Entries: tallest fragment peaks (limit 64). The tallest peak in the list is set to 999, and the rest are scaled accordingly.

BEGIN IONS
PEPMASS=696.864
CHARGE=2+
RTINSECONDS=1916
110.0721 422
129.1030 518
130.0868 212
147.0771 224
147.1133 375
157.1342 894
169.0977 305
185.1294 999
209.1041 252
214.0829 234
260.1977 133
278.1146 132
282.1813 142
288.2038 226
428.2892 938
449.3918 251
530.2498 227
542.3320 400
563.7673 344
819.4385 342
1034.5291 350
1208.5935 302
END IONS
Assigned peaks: y1 at 147.1133; y2 at 260.1977; y4 at 428.2892; y5 at 542.3320; y7 at 819.4385; y10 at 1034.5291; y12 at 1208.5935; b2 at 185.1294; y1-H2O at 129.1030; y1-NH3 at 130.0868; a2 at 157.1342; int PA at 169.0977; int NY at 278.1146; int PAL at 282.1813
Proposed peptides:
  IASSGSANYNPALK | confident, 99%
PTMs: none
Formula: C60H97N17O21
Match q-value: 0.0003
Termini: one end was not made by the enzyme

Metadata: Source species: Equus caballus. Synovial fluid treated with hyaluronidase and filtered; native or ProteoMiner-depleted; trypsin (plus Lys-C for depleted) digestion; nanoLC Q Exactive, 60, 90 or 120 min gradients. Sample details: material: synovial fluid; extract: ProteoMiner depleted. For digestion, trypsin was used. Spectra from Q Exactive.